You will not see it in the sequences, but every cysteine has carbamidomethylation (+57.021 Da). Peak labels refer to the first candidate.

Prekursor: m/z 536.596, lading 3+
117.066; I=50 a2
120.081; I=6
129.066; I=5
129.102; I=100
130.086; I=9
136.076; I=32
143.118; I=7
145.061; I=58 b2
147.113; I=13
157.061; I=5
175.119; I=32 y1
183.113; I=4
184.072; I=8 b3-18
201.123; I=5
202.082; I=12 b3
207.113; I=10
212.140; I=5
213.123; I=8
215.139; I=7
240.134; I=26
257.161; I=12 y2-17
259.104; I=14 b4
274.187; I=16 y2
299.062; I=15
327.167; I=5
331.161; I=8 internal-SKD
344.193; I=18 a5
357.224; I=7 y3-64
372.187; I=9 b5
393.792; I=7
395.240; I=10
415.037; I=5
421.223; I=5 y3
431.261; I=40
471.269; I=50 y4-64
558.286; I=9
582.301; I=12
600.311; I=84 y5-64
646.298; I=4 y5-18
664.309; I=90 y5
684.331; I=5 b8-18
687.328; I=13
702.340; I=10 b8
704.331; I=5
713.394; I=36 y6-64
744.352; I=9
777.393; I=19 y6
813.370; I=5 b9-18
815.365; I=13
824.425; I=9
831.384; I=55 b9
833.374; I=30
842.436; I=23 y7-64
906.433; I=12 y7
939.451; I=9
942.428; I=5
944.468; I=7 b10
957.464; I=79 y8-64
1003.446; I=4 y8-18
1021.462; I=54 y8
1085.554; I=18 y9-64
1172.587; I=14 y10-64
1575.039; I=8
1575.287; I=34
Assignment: SGGGLSKDEIENM(+15.99)VR
Posterior probability: 99%
PTMs: oxidation on M13
Molecular formula: C64H110N20O26S
Bonds covered: 11 of 14
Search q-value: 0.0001
Stretches of unproven order: S1-G2, S6-K7, E11-N12

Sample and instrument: Sample: Schistosoma mansoni. Protease for the digest: trypsin.